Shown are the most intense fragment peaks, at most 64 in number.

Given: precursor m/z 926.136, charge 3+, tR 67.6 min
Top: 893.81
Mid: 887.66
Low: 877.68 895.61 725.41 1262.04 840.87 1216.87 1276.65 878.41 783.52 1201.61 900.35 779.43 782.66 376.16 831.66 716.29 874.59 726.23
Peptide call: [TMT6plex]-DK[TMT6plex]EVS[Phospho]DDEAEEK[TMT6plex]EEK[TMT6plex], probability 0.99
Modified residues: a TMT 6/10/11-plex tag on the N-terminus, a TMT 6/10/11-plex tag on K2, phosphorylation on S5, a TMT 6/10/11-plex tag on K12 and a TMT 6/10/11-plex tag on K15
Theoretical neutral mass: 2775.3875 Da
Matched intensity: 74%
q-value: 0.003
Organism: Mus musculus
Ions assigned:
ion	m/z
p-H3PO4^3	893.81

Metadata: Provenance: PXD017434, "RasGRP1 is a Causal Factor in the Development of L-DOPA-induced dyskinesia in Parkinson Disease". The sample under study is from Mus musculus. Conditions of this sample: material: striatum; treatment: L-DOPA; extract: phosphopeptide enrichment (Fe-NTA). Protein cleavage by trypsin. Mass spectrometer: Orbitrap Fusion. Fragmentation method: CID. Expect fragment mass errors of up to 0.5 m/z.